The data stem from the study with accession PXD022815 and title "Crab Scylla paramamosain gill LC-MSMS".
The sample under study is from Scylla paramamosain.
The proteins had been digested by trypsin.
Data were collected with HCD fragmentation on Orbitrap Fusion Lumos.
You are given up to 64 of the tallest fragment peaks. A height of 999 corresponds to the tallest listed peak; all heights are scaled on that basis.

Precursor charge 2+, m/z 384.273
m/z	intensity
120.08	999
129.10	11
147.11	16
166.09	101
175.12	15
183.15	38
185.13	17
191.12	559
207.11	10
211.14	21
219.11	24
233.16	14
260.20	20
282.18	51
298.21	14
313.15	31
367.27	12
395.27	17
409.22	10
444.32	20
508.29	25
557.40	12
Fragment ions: 147.11 = y1; 260.20 = y2; 444.32 = y4; 557.40 = y5; 211.14 = b2; 395.27 = b4; 129.10 = y1-H2O; 183.15 = a2; 367.27 = a4
Candidates, best first: {"IPIALLK": "90%"}
Modified residues: none
Molecular formula: C38H70N8O8
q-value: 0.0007